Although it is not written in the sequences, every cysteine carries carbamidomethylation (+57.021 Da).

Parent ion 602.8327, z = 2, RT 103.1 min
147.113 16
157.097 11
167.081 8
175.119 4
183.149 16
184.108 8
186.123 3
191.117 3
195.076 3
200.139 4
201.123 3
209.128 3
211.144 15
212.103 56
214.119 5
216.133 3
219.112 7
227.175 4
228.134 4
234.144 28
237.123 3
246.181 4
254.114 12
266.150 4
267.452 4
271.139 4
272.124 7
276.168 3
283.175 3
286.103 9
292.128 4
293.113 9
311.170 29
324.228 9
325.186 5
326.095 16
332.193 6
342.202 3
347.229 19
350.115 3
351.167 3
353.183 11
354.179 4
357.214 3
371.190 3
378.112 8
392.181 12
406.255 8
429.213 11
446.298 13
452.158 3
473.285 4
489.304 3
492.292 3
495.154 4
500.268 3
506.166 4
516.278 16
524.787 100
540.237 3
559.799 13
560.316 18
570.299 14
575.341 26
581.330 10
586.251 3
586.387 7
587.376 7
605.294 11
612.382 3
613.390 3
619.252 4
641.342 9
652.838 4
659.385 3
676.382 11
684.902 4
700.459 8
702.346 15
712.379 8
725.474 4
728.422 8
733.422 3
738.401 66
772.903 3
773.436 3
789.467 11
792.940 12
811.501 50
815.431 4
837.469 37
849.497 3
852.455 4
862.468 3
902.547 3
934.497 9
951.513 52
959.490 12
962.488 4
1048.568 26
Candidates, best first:
1) [+43.0058]-LPNVYEVISK: 99%
Modifications: carbamylation on the N-terminus; Calculated monoisotopic mass: 1203.6499 Da; Intensity explained: 45%; Protein match: DNA replication licensing factor MCM5 (MCM5, P33992); Position in protein: 328-337; Protein's organism: Homo sapiens; Observed mass: 1203.651 Da; Order not shown by the fragments: none
Fragment assignments: 147.113 = y1, 157.097 = b1, 216.133 = y2-H2O, 234.144 = y2, 311.170 = int PNV, 342.202 = int EVI, 347.229 = y3, 351.167 = b3-NH3, 392.181 = int VYE, 446.298 = y4, 516.278 = y9-NH3^2, 524.787 = y9^2, 575.341 = y5, 702.346 = int PNVYEV, 738.401 = y6, 837.469 = y7, 934.497 = y8-NH3, 951.513 = y8, 1048.568 = y9

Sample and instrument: The analysed material came from Homo sapiens. The sample: strain: NB4; material: cells; medium: RPMI-1640; method: label-free nanoLC-MS/MS, Q Exactive, Top10 HCD. Acquired with HCD fragmentation.